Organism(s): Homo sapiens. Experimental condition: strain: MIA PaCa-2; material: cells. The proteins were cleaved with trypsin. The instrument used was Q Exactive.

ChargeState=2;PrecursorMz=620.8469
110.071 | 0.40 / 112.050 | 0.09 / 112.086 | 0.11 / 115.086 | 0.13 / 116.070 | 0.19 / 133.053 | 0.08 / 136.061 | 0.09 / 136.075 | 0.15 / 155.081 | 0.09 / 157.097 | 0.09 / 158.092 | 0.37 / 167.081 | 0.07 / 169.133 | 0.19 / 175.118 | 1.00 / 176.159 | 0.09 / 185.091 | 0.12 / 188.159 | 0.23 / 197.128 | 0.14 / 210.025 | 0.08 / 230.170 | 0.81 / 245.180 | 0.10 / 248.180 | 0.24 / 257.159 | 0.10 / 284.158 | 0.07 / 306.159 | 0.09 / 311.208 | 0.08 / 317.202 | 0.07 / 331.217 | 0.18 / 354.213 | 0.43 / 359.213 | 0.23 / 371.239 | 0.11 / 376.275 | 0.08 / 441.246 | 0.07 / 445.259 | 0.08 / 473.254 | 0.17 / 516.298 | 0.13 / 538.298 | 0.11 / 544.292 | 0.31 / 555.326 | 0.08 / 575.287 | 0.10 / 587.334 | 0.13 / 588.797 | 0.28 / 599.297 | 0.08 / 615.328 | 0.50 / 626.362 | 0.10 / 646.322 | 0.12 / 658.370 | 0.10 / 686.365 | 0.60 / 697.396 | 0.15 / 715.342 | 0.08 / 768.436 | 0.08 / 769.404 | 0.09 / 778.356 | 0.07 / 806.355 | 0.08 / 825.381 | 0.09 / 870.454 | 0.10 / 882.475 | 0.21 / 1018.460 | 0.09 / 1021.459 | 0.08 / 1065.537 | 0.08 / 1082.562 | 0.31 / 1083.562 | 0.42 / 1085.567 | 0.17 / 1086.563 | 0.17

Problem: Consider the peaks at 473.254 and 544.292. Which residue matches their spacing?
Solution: The residue mass of alanine (A) is 71.037, which matches the gap of 71.038.

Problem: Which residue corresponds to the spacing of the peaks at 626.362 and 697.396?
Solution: The residue matching the gap of 71.034 is alanine (A), residue mass 71.037.

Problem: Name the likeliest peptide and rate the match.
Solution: {"(+229.16)-ENAAAPSPVR": "almost certain"}

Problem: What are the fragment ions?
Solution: 112.086 (imm R-NH3), 157.097 (internal-PS-CO), 158.092 (y1-NH3+), 167.081 (internal-PS-H2O), 169.133 (internal-PV-CO), 175.118 (y1+), 185.091 (internal-PS), 197.128 (internal-PV), 230.170 (intact tag), 257.159 (y2-NH3+), 284.158 (internal-SPV), 331.217 (a1+), 354.213 (y3-NH3+), 359.213 (b1+), 371.239 (y3+), 441.246 (y4-NH3+), 445.259 (a2+), 473.254 (b2+), 516.298 (a3+), 538.298 (y5-NH3+), 544.292 (b3+), 555.326 (y5+), 587.334 (a4+), 615.328 (b4+), 626.362 (y6+), 658.370 (a5+), 686.365 (b5+), 697.396 (y7+), 768.436 (y8+), 870.454 (b7+), 882.475 (y9+)

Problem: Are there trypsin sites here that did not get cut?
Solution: The peptide contains none.

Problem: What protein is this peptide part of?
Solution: Paralemmin-1 (PALM, O75781), residues 110 to 119.

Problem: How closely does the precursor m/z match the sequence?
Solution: Referenced to the computed m/z of 620.8460, the error is +1.5 ppm.

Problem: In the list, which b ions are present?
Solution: b1, b2, b3, b4, b5 and b7.